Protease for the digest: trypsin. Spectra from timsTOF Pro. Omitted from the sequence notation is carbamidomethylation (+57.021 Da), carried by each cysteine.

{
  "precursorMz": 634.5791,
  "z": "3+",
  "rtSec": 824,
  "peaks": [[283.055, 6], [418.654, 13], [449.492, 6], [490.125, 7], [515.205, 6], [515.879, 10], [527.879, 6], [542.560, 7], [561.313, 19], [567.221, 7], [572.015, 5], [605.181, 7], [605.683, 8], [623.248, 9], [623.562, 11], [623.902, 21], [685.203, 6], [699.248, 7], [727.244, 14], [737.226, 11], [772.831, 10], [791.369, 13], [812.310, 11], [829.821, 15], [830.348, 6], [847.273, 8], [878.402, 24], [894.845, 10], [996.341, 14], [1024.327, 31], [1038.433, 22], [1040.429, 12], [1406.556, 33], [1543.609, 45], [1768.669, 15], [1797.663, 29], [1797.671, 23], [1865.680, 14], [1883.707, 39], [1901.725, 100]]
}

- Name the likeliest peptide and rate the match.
  NEDHACHCSDDCLLR
Chance of being right: 99%

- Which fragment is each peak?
  561.313 y4, 567.221 b5, 605.181 b10-NH3 2+, 605.683 b10-NH3 2+ isotope, 699.248 a6, 727.244 b6, 791.369 y6, 829.821 y13 2+, 847.273 b7-NH3, 878.402 y7, 996.341 a8, 1024.327 b8, 1038.433 y8, 1406.556 y11, 1543.609 y12, 1901.725 precursor

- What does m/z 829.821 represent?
  m/z 829.821 is due to y13 2+, that is, the last 13 residues (DHACHCSDDCLLR), charge 2+.